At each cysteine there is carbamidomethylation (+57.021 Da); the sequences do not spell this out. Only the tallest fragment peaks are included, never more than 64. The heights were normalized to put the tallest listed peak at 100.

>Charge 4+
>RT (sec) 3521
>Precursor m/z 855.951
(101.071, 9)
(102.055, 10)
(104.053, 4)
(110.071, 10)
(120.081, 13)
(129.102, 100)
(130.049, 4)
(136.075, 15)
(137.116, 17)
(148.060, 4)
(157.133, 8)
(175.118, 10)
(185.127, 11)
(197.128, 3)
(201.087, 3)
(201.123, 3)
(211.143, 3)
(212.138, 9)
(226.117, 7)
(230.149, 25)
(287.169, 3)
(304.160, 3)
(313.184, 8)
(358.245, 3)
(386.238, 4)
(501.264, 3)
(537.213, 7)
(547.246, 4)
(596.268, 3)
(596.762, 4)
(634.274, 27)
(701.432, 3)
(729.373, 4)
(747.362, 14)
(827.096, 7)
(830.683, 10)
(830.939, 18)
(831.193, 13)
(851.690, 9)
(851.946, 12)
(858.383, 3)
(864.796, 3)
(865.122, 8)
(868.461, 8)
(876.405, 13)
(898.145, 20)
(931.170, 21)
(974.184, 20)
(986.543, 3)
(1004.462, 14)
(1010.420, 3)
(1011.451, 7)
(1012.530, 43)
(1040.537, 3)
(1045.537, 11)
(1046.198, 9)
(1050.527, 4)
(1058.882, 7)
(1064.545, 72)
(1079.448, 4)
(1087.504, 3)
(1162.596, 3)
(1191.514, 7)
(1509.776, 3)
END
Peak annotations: 101.071 [Imm-Q] | 102.055 [Imm-E] | 120.081 [Imm-F] | 136.075 [Imm-Y] | 157.133 [internal-IA-CO] | 175.118 [y1] | 185.127 [internal-IA] | 201.123 [internal-VT] | 212.138 [b2-H2O] | 230.149 [b2] | 287.169 [b3] | 358.245 [a4] | 386.238 [b4] | 501.264 [b5] | 729.373 [b7] | 851.690 [prec-NH3++++] | 851.946 [prec-NH3++++ M+1] | 868.461 [y7] | 898.145 [y23+++] | 931.170 [y24+++] | 974.184 [y25+++] | 1012.530 [y26+++] | 1045.537 [y27+++] | 1064.545 [y28+++] | 1509.776 [y26-NH3++]
Candidate sequences:
1. TKGVDEVTIVNILTNRSNAQRQDIAFAYQR [very likely, 90%]
Formula: C147H242N46O48
Share of listed intensity explained: 49%
Backbone bonds with an ion: 8 of 29
Protein match: Annexin A2 (ANXA2, P07355)
Protein's organism: Homo sapiens
Measured neutral mass: 3419.775 Da

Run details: The sample was sourced from Homo sapiens. The sample: material: cell lysate; method: SILAC, Q Exactive; silac pair: MCF-10A vs MCF-7. The sample was digested using trypsin. Fragmentation technique: HCD.